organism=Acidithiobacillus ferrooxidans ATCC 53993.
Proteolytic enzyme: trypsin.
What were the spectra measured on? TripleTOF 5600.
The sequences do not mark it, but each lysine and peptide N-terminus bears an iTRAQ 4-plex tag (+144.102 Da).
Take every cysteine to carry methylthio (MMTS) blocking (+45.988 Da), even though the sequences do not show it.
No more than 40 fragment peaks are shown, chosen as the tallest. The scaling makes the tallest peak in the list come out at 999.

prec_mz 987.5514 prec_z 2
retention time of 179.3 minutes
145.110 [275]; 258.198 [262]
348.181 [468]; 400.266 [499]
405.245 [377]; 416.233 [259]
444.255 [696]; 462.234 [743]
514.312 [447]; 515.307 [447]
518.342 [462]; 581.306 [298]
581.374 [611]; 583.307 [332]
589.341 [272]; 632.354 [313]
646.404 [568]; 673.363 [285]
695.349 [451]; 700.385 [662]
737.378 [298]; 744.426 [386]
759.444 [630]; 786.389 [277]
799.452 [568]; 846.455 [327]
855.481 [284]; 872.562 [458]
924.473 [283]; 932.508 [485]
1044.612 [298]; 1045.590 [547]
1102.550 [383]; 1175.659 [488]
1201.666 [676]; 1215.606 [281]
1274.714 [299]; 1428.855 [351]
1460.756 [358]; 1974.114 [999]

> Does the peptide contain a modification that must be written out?
No reportable modification.

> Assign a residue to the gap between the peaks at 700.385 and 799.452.
The separation is 99.067, consistent with valine (V) at residue mass 99.068.

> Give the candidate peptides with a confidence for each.
LAANWVMGDLLGALNK
Confidence in the match: near certain, 99%

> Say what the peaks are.
intact tag 145.110; b(1) 258.198; b(3) 400.266; b(4) 514.312; y(3) 518.342; y(5) 646.404; b(5) 700.385; b(6) 799.452; y(7) 872.562; y(9) 1044.612; b(9) 1102.550; y(10) 1175.659; y(11) 1274.714; p 1974.114

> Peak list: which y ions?
y3, y5, y7, y9, y10 and y11.

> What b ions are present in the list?
b1, b3, b4, b5, b6 and b9.

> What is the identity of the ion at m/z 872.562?
m/z 872.562 is labelled y(7), which refers to the last 7 residues (LLGALNK), charge 1+.